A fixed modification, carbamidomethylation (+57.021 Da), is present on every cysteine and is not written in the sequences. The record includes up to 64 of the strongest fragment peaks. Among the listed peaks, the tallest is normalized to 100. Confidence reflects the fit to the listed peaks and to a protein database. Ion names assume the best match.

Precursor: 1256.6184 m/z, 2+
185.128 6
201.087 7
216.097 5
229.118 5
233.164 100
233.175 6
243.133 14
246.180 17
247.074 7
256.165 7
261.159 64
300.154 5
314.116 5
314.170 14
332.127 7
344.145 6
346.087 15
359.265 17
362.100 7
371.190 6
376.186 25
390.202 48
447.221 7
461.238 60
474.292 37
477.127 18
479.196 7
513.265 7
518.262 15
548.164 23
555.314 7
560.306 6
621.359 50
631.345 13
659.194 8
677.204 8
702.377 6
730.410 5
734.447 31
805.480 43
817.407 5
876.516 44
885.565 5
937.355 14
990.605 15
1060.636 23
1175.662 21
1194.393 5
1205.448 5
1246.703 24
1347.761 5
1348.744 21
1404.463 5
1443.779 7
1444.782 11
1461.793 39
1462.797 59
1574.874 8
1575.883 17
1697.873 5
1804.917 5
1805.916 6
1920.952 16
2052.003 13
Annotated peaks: 246.180 y2, 359.265 y3, 474.292 y4, 621.359 y5, 734.447 y6, 805.480 y7, 876.516 y8, 1060.636 y10, 1175.662 y11, 1246.703 y12, 1347.761 y13, 1461.793 y14, 1574.874 y15, 1804.917 y17, 261.159 b2, 390.202 b3, 461.238 b4, 937.355 b8, 1443.779 y14-H2O, 233.164 a2, 185.128 int AI, 201.087 int EA, 216.097 int NT, 229.118 int DI, 243.133 int IE, 247.074 int MD, 256.165 int AIA, 300.154 int DAI, 314.116 int EAM-H2O, 314.170 int IEA, 332.127 int EAM, 344.145 int DDI, 346.087 int DDD, 362.100 int MDD, 371.190 int ADAI, 376.186 int IFD, 447.221 int AIFD, 477.127 int MDDD, 1444.782 y14-H2O+i, 1462.797 y14+i, 1575.883 y15+i, 1805.916 y17+i
Peptide: FIEAMDDDINTADAIAAIFDIVK isolated at M+1 [0.70]; FIEAMDDDIN[+0.9840]TADAIAAIFDIVK [0.10]

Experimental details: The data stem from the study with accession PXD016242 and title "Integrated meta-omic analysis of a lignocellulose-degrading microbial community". The sample: organism: SEM1b microbial consortium (Ruminiclostridium thermocellum, Coprothermobacter proteolyticus, Methanothermobacter thermautotrophicus and others); material: cells from culture; medium: spruce cellulose medium; time: 18 h. Peptides were produced with trypsin as the protease. Run on Q Exactive, fragmented with HCD.